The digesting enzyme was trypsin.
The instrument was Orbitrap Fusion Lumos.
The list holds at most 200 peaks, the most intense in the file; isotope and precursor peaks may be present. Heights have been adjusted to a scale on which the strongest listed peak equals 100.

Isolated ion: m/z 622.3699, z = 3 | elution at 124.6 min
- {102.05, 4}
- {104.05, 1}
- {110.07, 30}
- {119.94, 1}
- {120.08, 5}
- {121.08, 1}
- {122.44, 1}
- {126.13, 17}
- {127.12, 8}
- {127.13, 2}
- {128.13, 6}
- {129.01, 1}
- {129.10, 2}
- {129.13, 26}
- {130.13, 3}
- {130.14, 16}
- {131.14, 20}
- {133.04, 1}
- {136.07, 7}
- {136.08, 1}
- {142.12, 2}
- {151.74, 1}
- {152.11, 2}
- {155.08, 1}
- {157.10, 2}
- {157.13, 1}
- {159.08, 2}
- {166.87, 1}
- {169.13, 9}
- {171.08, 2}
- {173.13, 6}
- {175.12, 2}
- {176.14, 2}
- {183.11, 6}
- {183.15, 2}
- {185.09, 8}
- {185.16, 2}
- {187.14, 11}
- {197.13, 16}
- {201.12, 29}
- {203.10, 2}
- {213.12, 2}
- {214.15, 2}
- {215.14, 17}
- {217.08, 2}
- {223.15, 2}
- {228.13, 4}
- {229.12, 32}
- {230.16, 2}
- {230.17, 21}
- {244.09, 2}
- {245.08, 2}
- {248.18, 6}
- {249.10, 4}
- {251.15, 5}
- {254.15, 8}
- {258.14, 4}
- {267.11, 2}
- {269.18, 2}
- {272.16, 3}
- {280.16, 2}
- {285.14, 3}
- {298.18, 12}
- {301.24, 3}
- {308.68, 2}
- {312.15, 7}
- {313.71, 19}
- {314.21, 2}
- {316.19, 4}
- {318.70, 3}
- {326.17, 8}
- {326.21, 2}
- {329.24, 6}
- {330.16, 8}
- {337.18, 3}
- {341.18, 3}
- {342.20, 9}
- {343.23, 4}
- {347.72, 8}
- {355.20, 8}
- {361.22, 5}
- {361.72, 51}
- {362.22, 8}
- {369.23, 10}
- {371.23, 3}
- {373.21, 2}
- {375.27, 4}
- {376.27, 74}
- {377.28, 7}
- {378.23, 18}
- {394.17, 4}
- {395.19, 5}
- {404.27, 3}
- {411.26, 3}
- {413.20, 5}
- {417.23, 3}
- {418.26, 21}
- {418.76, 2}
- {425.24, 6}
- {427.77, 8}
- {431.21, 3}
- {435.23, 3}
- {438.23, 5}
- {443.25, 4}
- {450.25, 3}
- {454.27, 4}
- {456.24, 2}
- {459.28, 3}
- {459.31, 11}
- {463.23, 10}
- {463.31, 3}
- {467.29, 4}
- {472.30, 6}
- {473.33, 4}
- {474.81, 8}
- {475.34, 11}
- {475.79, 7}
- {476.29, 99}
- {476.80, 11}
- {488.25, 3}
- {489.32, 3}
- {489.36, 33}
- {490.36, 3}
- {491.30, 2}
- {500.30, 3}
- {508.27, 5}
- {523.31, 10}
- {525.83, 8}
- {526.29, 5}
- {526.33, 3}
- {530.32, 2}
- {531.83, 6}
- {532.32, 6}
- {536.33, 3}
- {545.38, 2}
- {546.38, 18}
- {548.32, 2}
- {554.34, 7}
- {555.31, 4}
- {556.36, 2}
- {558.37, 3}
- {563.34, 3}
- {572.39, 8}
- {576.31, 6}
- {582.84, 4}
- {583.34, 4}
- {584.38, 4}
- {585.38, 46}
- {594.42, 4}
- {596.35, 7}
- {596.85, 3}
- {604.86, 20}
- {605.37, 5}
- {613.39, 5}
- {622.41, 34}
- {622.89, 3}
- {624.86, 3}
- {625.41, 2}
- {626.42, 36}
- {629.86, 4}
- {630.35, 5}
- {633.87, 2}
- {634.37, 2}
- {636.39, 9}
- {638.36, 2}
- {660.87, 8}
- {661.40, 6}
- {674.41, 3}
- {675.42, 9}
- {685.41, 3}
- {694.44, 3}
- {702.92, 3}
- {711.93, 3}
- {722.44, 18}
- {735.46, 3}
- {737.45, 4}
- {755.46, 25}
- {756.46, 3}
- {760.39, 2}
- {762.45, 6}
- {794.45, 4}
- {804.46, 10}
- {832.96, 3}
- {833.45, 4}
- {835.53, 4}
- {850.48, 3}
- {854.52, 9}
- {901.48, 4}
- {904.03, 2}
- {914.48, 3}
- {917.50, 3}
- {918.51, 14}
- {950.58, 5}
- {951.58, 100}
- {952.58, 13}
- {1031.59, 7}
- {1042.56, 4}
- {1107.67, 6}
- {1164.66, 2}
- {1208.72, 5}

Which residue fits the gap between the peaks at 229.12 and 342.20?
The gap is 113.08, which matches leucine or isoleucine (L/I), residue mass 113.08.

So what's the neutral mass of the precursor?
The value is 1864.088 Da, the product of (m/z − 1.00728) and 3.

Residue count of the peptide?
15 amino acid residues.

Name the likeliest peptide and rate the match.
  LDITTLTGVPVEHIK[TMT6plex]	0.99

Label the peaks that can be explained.
  376.27 y_1
  489.36 y_2
  626.42 y_3
  313.71 y_3++
  755.46 y_4
  378.23 y_4++
  854.52 y_5
  427.77 y_5++
  951.58 y_6
  476.29 y_6++
  525.83 y_7++
  1107.67 y_8
  554.34 y_8++
  1208.72 y_9
  604.86 y_9++
  661.40 y_10++
  711.93 y_11++
  762.45 y_12++
  229.12 b_2
  342.20 b_3
  443.25 b_4
  737.45 y_4-H2O
  369.23 y_4-H2O++
  467.29 y_6-H2O++
  596.35 y_9-NH3++
  702.92 y_11-H2O++
  425.24 b_4-H2O
  526.29 b_5-H2O
  201.12 a_2
  129.10 internal GV-CO
  157.10 internal GV
  159.08 internal TG
  169.13 internal VP-CO
  185.09 internal TT-H2O
  187.14 internal IT-CO
  197.13 internal VP
  203.10 internal TT
  215.14 internal IT
  223.15 internal HI-CO
  249.10 internal EH-H2O
  251.15 internal HI
  254.15 internal GVP
  258.14 internal TGV
  267.11 internal EH
  272.16 internal LTG
  298.18 internal ITT-H2O
  312.15 internal DIT-H2O
  316.19 internal ITT
  326.17 internal PVE
  330.16 internal DIT
  355.20 internal TGVP
  371.23 internal LTGV
  373.21 internal TLTG
  417.23 internal TTLT
  431.21 internal DITT
  463.23 internal PVEH
  576.31 internal PVEHI
  102.05 imm E
  110.07 imm H
  230.17 intact tag
  126.13 tag reporter
  127.12 tag reporter
  127.13 tag reporter
  128.13 tag reporter
  129.13 tag reporter
  130.13 tag reporter
  130.14 tag reporter
  131.14 tag reporter
  314.21 y_3++ 13C
  377.28 y_1 13C
  476.80 y_6++ 13C
  490.36 y_2 13C
  526.33 y_7++ 13C
  596.85 y_9-NH3++ 13C
  605.37 y_9++ 13C
  756.46 y_4 13C
  952.58 y_6 13C